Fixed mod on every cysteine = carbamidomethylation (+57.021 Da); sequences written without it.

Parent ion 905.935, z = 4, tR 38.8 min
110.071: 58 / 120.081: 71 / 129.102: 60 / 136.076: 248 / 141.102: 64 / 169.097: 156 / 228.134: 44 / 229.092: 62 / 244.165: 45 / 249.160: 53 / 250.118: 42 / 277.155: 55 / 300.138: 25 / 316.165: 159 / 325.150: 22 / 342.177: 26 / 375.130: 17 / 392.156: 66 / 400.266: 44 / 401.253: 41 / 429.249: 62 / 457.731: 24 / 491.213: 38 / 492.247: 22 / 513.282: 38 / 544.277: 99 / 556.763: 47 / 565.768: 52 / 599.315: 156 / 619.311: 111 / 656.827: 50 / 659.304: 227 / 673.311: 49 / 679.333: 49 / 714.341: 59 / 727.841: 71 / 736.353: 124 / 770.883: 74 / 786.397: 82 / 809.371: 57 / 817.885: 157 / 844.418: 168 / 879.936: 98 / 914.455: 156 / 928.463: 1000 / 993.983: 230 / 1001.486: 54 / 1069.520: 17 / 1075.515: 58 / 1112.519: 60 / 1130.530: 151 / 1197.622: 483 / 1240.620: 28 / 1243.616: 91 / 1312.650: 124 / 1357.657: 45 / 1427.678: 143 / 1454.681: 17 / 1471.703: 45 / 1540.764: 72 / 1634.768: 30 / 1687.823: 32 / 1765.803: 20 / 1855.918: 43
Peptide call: YLVHCLQSELNNYMPAFLDDPEENSLQRPK
ID confidence: firm, 99%
Close rivals: -
Modified residues: only the fixed ones | Theoretical neutral mass: 3619.7076 Da | Matched intensity: 97% | Bond coverage: 20 of 29 | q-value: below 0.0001 | Protein: Afadin (AFDN, P55196) | Position in protein: 729-758 | Protein's organism: Homo sapiens | Observed mass: 3619.711 Da | Stretches of unproven order: Y1-L2, V3-H4, P21-Q27, P29-K30
Ions assigned:
110.071,imm(H)
120.081,imm(F)
129.102,y1-H2O+
136.076,imm(Y)
141.102,int PA-CO
169.097,int PA
228.134,int LN
229.092,int NN
244.165,y2+
249.160,a2+
277.155,b2+
300.138,int MPA
316.165,int PAF
342.177,int LNN
392.156,int NNY
400.266,y3+
429.249,int PAFL
457.731,b7++
491.213,int FLDD
492.247,b8-H2O++
513.282,b4+
544.277,int PAFLD
556.763,b9-H2O++
565.768,b9++
599.315,y10++
619.311,y16+++
656.827,y11++
659.304,int PAFLDD
673.311,b5+
679.333,b11++
714.341,y12++
727.841,b12-NH3++
736.353,b12++
770.883,y13++
786.397,b6+
809.371,b13-NH3++
817.885,b13++
844.418,y14++
879.936,y15++
914.455,b7+
928.463,y16++
993.983,y17++
1001.486,b8+
1075.515,y18++
1112.519,b9-H2O+
1130.530,b9+
1197.622,y10+
1243.616,b10+
1312.650,y11+
1357.657,b11+
1427.678,y12+
1454.681,b12-NH3+
1471.703,b12+
1540.764,y13+
1634.768,b13+
1687.823,y14+
1765.803,b14+
1855.918,y16+

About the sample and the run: The sample material stems from Homo sapiens. Digest: trypsin. For these spectra the fragmentation method was HCD.